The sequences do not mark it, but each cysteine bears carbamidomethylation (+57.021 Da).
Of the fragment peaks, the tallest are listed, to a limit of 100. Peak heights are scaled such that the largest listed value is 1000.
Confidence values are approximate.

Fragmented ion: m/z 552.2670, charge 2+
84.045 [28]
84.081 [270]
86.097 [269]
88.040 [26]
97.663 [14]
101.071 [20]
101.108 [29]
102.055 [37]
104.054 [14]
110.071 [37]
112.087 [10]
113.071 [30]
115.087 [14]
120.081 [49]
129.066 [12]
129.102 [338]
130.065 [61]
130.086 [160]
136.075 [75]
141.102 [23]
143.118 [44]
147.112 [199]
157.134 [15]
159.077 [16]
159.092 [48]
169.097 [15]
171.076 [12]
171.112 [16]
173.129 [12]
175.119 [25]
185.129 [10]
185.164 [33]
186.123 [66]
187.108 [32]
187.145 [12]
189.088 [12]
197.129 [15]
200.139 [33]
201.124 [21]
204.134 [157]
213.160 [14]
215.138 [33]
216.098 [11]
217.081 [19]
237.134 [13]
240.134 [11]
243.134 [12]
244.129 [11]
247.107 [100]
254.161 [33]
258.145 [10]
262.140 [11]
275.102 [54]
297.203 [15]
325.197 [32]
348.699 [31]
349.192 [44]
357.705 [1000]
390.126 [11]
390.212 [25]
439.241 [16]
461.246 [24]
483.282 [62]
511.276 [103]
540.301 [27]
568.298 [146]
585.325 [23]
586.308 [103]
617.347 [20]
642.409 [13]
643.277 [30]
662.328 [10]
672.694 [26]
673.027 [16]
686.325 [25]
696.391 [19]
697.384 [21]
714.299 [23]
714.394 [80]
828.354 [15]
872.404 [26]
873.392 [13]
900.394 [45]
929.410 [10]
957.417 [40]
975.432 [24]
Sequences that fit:
- (-17.03)-QYDPRAWGK, secure
Mods: cyclisation to pyroglutamate on the N-terminus
Monoisotopic mass: 1102.5196 Da
Precursor mass error: -0.1 ppm
Intensity explained: 69%
Neutral mass: 1102.519 Da
Stretches of unproven order: Q1-Y2
Marked peaks: 84.045 [a1+]; 84.081 [Imm-K-NH3]; 88.040 [Imm-D]; 101.071 [Imm-Q]; 101.108 [Imm-K]; 112.087 [Imm-R-NH3]; 129.102 [y1-H2O+]; 130.086 [y1-NH3+]; 136.075 [Imm-Y]; 147.112 [y1+]; 159.092 [Imm-W]; 186.123 [y2-H2O+]; 187.108 [y2-NH3+]; 204.134 [y2+]; 247.107 [a2+]; 254.161 [int. PR]; 275.102 [b2+]; 325.197 [int. PRA]; 349.192 [y6-NH3++]; 357.705 [y6++]; 390.126 [b3+]; 390.212 [y3+]; 461.246 [y4+]; 511.276 [int. PRAW]; 568.298 [int. PRAWG]; 617.347 [y5+]; 643.277 [b5+]; 697.384 [y6-NH3+]; 714.394 [y6+]; 872.404 [a7+]; 900.394 [b7+]; 957.417 [b8+]

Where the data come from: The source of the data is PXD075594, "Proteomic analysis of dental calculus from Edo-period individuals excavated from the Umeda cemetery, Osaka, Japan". Experimental condition: organism: Homo sapiens; material: dental calculus (archaeological). Digestion: trypsin. Acquisition: HCD on Q Exactive Plus.